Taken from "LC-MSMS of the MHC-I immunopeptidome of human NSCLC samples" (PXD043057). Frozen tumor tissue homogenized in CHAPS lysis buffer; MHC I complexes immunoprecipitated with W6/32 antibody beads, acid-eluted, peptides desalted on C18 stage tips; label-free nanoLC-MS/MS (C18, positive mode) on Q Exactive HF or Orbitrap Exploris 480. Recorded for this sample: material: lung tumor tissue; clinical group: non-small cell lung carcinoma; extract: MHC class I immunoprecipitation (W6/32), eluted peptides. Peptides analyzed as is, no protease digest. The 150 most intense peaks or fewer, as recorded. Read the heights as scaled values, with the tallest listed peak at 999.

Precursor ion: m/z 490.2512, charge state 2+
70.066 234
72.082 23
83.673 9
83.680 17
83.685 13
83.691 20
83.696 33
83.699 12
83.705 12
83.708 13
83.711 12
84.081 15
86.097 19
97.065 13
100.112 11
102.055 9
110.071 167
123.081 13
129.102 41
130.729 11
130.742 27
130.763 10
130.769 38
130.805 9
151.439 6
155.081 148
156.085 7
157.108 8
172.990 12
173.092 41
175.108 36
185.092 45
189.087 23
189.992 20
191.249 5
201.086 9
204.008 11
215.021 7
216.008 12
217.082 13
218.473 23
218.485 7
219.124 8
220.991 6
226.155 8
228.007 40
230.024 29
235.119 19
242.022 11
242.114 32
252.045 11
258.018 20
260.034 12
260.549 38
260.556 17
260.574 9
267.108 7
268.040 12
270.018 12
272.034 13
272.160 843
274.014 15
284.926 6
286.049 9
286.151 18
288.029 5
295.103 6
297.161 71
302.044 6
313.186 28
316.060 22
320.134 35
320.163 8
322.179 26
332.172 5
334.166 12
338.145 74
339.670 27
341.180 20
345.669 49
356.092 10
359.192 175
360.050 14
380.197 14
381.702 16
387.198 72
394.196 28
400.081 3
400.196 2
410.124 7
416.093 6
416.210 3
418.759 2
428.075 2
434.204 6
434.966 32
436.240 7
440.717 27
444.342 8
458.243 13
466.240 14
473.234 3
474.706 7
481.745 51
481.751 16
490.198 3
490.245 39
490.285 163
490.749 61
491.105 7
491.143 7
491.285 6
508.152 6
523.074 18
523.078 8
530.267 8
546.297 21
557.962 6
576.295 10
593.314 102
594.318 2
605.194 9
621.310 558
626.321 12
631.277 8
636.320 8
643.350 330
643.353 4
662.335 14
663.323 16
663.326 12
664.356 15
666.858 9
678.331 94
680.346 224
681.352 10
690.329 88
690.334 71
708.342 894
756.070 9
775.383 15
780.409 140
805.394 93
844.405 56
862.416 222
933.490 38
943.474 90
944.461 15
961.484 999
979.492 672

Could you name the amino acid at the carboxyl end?
Valine (V)

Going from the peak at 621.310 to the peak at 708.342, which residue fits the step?
Observed difference: 87.032. Matching residue: serine (S). Residue mass: 87.032.

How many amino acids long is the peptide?
It has 9 residues.

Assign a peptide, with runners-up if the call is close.
1. RETPHSPGV, probability 99%

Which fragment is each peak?
imm. P (70.07), imm. V (72.08), imm. E (102.06), imm. H (110.07), int(PG) (155.08), int(PG) M+1 (156.09), y(2) (175.11), int(SP) (185.09), int(PH) (235.12), int(SPG) (242.11), y(3) (272.16), b(2) (286.15), y(4)-H2O (341.18), b(6)-H2O^2+ (345.67), y(4) (359.19), b(3) (387.20), b(7)-H2O^2+ (394.20), b(4)-H2O (466.24), a(5) (593.31), a(5) M+1 (594.32), b(5) (621.31), a(6) (680.35), a(6) M+1 (681.35), b(6)-H2O (690.33), b(6) (708.34), b(7) (805.39), b(8)-H2O (844.41), b(8) (862.42), p (979.49)

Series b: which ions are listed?
b2, b3, b5, b6, b7 and b8.